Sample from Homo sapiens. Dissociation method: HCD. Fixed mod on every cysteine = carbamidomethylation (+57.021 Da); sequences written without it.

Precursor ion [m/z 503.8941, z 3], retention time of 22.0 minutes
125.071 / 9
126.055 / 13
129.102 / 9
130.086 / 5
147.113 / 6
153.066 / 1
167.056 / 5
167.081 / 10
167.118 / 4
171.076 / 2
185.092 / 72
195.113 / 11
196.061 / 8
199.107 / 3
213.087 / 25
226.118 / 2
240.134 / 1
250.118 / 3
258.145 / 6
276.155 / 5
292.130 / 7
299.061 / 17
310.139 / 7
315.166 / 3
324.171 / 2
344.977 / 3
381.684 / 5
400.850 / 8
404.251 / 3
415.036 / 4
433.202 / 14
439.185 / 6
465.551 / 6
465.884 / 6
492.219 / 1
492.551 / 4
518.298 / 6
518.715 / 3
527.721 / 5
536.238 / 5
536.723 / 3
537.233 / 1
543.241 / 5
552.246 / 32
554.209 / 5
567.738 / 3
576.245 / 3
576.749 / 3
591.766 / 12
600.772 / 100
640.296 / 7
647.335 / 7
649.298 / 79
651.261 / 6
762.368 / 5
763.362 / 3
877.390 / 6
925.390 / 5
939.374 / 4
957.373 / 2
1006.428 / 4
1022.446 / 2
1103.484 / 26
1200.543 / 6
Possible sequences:
#1 DPPPPEDDENKEK	very high
Theoretical neutral mass: 1508.6631 Da | Error: -1.7 ppm | Matched intensity: 81% | Backbone bonds with an ion: 12 of 12 | Protein: S-phase kinase-associated protein 1 (SKP1, P63208)
Assigned peaks: y1 at 147.113, y2 at 276.155, y3 at 404.251, y4 at 518.298, y5 at 647.335, y5++ at 324.171, y6 at 762.368, y6++ at 381.684, y7 at 877.390, y8 at 1006.428, y9 at 1103.484, y9++ at 552.246, y10 at 1200.543, y10++ at 600.772, y10+++ at 400.850, y11++ at 649.298, y11+++ at 433.202, y12+++ at 465.551, b2 at 213.087, b3 at 310.139, y1-H2O at 129.102, y1-NH3 at 130.086, y2-H2O at 258.145, y5-H2O++ at 315.166, y9-H2O++ at 543.241, y10-H2O++ at 591.766, y11-H2O++ at 640.296, b3-H2O at 292.130, a2 at 185.092, int. PP-CO at 167.118, int. PP at 195.113, int. PPED at 439.185, int. PPPED at 536.238, int. PPEDD at 554.209, int. PPPEDD at 651.261, y12+++ isotope at 465.884